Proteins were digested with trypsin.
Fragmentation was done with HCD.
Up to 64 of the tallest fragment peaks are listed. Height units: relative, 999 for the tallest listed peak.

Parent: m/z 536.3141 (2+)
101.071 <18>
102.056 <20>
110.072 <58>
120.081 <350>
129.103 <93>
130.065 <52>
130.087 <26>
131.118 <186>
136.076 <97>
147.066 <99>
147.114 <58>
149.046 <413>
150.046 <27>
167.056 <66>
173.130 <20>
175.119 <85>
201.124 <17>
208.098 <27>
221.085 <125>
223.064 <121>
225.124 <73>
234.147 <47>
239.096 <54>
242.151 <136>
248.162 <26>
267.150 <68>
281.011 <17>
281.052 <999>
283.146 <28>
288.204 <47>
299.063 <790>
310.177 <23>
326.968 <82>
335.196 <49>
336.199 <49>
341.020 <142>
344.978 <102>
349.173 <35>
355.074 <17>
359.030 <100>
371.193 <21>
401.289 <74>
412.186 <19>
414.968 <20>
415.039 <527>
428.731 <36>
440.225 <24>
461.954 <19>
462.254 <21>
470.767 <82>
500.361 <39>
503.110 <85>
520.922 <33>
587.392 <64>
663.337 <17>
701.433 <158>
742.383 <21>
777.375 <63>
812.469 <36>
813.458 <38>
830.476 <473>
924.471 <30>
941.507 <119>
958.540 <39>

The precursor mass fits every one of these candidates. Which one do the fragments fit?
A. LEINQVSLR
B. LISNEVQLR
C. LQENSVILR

Result: C, LQENSVILR.

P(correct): 0.99
Assigned peaks: 830.476 -> y(7)+, 701.433 -> y(6)+, 242.151 -> b(2)+, 941.507 -> y(8)-NH3+, 175.119 -> y(1)+, 470.767 -> y(8)-H2O++, 401.289 -> y(3)+, 225.124 -> b(2)-NH3+, 587.392 -> y(5)+, 288.204 -> y(2)+, 958.540 -> y(8)+, 500.361 -> y(4)+, 813.458 -> y(7)-NH3+, 812.469 -> y(7)-H2O+, 371.193 -> b(3)+, 102.056 -> imm E, 101.071 -> imm Q